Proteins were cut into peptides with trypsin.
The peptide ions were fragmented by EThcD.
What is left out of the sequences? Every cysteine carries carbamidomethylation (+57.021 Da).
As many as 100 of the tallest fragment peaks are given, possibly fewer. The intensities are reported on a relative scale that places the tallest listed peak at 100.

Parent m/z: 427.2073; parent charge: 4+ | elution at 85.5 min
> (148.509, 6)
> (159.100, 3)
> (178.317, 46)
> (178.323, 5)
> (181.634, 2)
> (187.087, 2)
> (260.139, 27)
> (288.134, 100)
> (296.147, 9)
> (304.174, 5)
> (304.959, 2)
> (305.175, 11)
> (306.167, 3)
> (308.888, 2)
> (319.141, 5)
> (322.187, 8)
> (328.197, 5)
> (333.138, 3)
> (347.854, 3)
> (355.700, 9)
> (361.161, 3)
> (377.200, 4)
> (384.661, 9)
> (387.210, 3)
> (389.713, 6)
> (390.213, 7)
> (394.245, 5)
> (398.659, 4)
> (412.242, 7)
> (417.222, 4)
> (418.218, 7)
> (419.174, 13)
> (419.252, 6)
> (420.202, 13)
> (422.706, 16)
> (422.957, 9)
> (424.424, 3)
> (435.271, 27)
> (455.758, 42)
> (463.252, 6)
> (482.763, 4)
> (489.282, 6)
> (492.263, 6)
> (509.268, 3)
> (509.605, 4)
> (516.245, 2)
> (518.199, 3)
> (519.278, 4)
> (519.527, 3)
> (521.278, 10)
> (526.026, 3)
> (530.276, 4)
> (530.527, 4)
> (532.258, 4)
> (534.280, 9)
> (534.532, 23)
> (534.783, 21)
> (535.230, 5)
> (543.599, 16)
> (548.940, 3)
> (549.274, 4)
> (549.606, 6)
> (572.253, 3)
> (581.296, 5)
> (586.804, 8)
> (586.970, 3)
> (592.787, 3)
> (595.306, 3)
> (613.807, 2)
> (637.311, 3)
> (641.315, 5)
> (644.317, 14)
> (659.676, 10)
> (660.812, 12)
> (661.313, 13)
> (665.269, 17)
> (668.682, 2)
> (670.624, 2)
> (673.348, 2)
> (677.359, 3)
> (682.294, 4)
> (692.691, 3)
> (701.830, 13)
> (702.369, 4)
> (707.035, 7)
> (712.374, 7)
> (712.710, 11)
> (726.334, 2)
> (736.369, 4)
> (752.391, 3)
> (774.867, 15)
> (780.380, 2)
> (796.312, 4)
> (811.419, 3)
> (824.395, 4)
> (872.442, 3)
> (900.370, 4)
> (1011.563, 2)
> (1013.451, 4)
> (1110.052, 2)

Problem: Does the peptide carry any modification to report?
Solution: Negative.

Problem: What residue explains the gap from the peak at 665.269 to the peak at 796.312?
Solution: The distance between the peaks is 131.043, which fits the residue mass of methionine (M), 131.040.

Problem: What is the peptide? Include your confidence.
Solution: MRDDFMSIVAHEVR
Estimated confidence: 90%

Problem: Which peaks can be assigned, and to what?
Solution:
306.167  y5++
355.700  y6++
412.242  y7++
455.758  y8++
304.174  y8+++
521.278  y9++
347.854  y9+++
159.100  z1+
387.210  z3+
595.306  z5+
586.804  z10++
644.317  z11++
701.830  z12++
518.199  b4+
665.269  b5+
333.138  b5++
796.312  b6+
398.659  b6++
305.175  c2+
420.202  c3+
535.230  c4+
682.294  c5+
900.370  c7+
1013.451  c8+
660.812  c11++
774.867  c13++
422.706  precursor-H2O++++
422.957  precursor-H2O++++ M+1
661.313  c11++ M+1